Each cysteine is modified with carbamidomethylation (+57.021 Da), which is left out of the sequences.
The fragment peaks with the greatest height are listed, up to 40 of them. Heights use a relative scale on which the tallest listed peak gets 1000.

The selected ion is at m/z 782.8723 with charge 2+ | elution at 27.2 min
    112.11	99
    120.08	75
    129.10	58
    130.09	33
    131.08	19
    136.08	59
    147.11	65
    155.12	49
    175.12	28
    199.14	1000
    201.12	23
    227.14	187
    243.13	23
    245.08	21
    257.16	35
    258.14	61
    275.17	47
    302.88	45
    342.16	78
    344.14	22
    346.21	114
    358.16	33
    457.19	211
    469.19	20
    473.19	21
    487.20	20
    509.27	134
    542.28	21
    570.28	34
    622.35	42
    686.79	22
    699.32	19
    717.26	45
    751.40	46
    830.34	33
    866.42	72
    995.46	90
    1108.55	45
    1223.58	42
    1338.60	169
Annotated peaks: 199.14 = a2, 457.19 = b4, 227.14 = b2, 1338.60 = y11, 509.27 = y4, 346.21 = y3, 995.46 = y8, 342.16 = b3, 866.42 = y7, 147.11 = y1, 258.14 = y2-NH3, 136.08 = imm Y, 129.10 = y1-H2O, 275.17 = y2, 751.40 = y6, 1108.55 = y9, 1223.58 = y10, 622.35 = y5, 257.16 = y2-H2O, 570.28 = b5, 358.16 = DLE internal, 130.09 = y1-NH3, 243.13 = LE internal, 344.14 = IDD internal, 542.28 = a5, 245.08 = ED internal, 473.19 = DDLE internal, 487.20 = LEDE internal, 699.32 = b6
Rank 1: [+26.0157]-SIDDLEDELYAQK (confidence 75%)
Observed mass: 1563.730 Da

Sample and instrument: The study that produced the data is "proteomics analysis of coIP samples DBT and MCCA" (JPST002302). Material from Mus musculus was analysed. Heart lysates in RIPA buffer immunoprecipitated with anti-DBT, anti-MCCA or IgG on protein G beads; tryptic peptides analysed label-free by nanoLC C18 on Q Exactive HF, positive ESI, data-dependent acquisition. Proteins were subjected to digestion with trypsin. Ions fragmented via HCD.